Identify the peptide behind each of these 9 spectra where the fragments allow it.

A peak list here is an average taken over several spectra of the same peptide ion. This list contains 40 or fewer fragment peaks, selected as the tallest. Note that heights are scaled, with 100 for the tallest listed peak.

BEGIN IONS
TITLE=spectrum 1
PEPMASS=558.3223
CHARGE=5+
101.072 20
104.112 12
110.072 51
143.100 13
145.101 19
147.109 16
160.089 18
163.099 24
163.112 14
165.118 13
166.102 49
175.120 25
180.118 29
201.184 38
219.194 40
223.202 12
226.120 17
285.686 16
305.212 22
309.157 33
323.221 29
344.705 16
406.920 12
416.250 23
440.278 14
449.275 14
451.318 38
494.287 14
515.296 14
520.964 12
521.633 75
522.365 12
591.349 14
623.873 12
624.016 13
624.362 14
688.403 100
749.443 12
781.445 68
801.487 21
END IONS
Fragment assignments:
mz,ion
175.120,y1
591.349,y5
688.403,y6
344.705,y6 2+
801.487,y7
623.873,b6 2+
416.250,b6 3+
449.275,b7 3+
781.445,b9 2+
101.072,immonium Q
110.072,immonium H
305.212,cleaved tag
Best hit: (+304.21)-K(+304.21)HESGVVTDPQTVLPTTTLR (confidence 90%)
Cleavages seen: 7 of 19

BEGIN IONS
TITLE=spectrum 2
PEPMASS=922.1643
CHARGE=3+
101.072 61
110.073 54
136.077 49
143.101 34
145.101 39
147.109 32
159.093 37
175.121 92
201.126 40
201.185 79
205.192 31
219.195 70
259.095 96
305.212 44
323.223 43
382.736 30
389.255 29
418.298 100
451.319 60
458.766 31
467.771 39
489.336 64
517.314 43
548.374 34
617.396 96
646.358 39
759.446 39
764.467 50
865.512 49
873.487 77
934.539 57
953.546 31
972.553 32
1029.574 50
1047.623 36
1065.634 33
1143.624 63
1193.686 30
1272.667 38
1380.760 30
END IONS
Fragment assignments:
mz,ion
175.121,y1
389.255,y3
517.314,y4
646.358,y5
759.446,y6
873.487,y7
972.553,y8
1029.574,y9
1143.624,y10
1272.667,y11
418.298,b1
489.336,b2
617.396,b3
764.467,b4
865.512,b5
1065.634,b7
1193.686,b8
934.539,b6-H2O
1047.623,b7-H2O
201.126,int. SL
101.072,immonium Q
305.212,cleaved tag
Best hit: (+304.21)-LAQFTSLQADLENGVNLEQTIR (confidence 99%)
Cleavages seen: 17 of 21

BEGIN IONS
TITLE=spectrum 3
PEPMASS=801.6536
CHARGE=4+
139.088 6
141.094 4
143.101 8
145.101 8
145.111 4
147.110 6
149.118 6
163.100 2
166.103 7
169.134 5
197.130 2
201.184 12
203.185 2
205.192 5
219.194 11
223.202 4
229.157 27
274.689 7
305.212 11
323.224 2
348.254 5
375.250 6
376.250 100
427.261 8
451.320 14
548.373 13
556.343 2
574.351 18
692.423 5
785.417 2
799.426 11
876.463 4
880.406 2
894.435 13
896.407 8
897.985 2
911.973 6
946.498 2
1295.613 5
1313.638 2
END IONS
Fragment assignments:
mz,ion
451.320,y1
548.373,y2
274.689,y2 2+
692.423,y4
799.426,b11 2+
876.463,b13 2+
911.973,b14 2+
946.498,b15-H2O 2+
305.212,cleaved tag
Best hit: (+304.21)-RDVRPPAGWEEPGASNNSGDN(+0.98)GSPK(+304.21) (confidence 70%) / (+304.21)-RDVRPPAGWEEPGASNN(+0.98)SGDNGSPK(+304.21) (confidence 10%) / (+304.21)-RDVRPPAGWEEPGASN(+0.98)NSGDNGSPK(+304.21) (confidence 10%)

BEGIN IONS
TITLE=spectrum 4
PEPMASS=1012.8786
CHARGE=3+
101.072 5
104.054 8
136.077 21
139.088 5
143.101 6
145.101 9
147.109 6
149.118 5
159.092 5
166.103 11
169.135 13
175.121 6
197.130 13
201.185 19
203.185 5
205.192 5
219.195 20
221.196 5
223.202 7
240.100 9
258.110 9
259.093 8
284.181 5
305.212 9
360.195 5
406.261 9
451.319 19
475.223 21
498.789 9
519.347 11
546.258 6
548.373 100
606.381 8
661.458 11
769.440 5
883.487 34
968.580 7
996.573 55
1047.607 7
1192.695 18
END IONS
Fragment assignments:
mz,ion
451.319,y1
548.373,y2
661.458,y3
1047.607,y6
406.261,b1
519.347,b2
606.381,b3
769.440,b4
883.487,b5
996.573,b6
1192.695,b8
968.580,a6
169.135,int. PV-CO
197.130,int. PV
240.100,int. EQ-H2O
258.110,int. EQ
360.195,int. PVY
475.223,int. PVYN(+0.98)
546.258,int. PVYN(+0.98)A
101.072,immonium Q
104.054,immonium M
136.077,immonium Y
305.212,cleaved tag
Best hit: (+304.21)-TISYNLPVYN(+0.98)AFGMIEQEIPK(+304.21) (confidence 99%)
Cleavages seen: 11 of 20

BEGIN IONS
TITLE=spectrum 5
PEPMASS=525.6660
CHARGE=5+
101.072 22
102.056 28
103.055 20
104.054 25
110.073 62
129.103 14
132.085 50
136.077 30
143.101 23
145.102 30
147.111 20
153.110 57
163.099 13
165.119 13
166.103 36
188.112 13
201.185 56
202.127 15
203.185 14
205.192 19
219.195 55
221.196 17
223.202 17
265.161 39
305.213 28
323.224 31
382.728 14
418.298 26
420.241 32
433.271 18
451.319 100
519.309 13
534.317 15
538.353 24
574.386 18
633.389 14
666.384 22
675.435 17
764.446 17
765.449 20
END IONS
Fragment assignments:
mz,ion
451.319,y1
538.353,y2
764.446,y4
382.728,y4 2+
433.271,b1
534.317,b2
633.389,b3
101.072,immonium Q
102.056,immonium E
104.054,immonium M
136.077,immonium Y
305.213,cleaved tag
Best hit: (+304.21)-QTVYAFLGDGEMDEPESK(+304.21) (confidence 90%)
Cleavages seen: 6 of 17

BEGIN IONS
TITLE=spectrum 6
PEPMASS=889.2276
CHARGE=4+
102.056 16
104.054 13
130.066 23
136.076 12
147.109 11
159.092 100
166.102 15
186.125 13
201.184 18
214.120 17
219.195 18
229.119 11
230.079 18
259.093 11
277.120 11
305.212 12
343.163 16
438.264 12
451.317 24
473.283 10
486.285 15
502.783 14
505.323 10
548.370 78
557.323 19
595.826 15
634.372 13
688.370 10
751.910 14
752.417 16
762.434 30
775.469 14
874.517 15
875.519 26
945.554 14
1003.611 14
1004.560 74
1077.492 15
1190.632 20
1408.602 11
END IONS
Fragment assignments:
mz,ion
451.317,y1
548.370,y2
1003.611,y6
505.323,b2
634.372,b3
762.434,b4
875.519,b5
1004.560,b6
1190.632,b7
186.125,int. VN-CO
214.120,int. VN
229.119,int. IN(+0.98)
230.079,int. N(+0.98)N
277.120,int. EF
343.163,int. IN(+0.98)N
102.056,immonium E
159.092,immonium W
305.212,cleaved tag
Best hit: (+304.21)-SLEQIEWVNVVGEFEDSTALIN(+0.98)NLPK(+304.21) (confidence 75%) / (+304.21)-SLEQIEWVNVVGEFEDSTALINN(+0.98)LPK(+304.21) (confidence 15%)

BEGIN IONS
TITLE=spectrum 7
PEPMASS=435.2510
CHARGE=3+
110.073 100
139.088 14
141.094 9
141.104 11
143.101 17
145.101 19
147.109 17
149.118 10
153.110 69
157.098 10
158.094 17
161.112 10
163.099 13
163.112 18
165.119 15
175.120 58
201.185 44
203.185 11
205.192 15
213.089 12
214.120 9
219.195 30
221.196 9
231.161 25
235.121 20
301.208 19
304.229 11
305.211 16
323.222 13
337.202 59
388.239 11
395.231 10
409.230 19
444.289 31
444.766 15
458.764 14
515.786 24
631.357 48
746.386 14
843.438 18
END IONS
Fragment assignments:
mz,ion
175.120,y1
631.357,y6
746.386,y7
843.438,y8
231.161,b1 2+
337.202,b3 2+
409.230,b5 2+
458.764,b6 2+
515.786,b7 2+
158.094,y1-NH3
305.211,cleaved tag
Best hit: (+304.21)-RPDGSVNVR (confidence 99%)
Cleavages seen: 7 of 8

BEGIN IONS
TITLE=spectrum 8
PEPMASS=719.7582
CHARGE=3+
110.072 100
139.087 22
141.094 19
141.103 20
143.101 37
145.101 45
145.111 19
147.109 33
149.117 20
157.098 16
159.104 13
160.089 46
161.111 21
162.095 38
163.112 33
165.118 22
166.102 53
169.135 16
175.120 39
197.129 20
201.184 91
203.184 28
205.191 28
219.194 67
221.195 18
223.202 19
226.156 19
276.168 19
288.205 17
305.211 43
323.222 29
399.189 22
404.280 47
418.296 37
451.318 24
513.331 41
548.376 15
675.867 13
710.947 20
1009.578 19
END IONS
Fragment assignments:
mz,ion
451.318,y1
548.376,y2
513.331,y6 2+
404.280,b1
110.072,immonium H
305.211,cleaved tag
Best hit: (+304.21)-VLTGGVDAN(+0.98)ALHRPK(+304.21) (confidence 90%)
Cleavages seen: 4 of 14

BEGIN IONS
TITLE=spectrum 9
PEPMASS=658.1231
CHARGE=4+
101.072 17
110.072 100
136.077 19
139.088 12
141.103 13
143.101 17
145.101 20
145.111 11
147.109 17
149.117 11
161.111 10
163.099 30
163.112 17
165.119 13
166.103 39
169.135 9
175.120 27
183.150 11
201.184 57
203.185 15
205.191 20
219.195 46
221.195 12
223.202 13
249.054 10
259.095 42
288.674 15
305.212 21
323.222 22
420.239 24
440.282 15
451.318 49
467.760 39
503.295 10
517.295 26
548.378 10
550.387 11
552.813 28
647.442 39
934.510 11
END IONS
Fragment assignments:
mz,ion
451.318,y1
550.387,y2
647.442,y3
288.674,b2 2+
934.510,b5
467.760,b5 2+
517.295,b6 2+
552.813,b7 2+
101.072,immonium Q
110.072,immonium H
305.212,cleaved tag
Best hit: (+304.21)-RN(+0.98)MINVALNN(+0.98)GTLQHPVK(+304.21) (confidence 55%) / (+304.21)-RNMIN(+0.98)VALNN(+0.98)GTLQHPVK(+304.21) (confidence 15%) / (+304.21)-RN(+0.98)MINVALN(+0.98)NGTLQHPVK(+304.21) (confidence 10%)

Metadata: Origin (species): Escherichia coli. Fragmentation = HCD.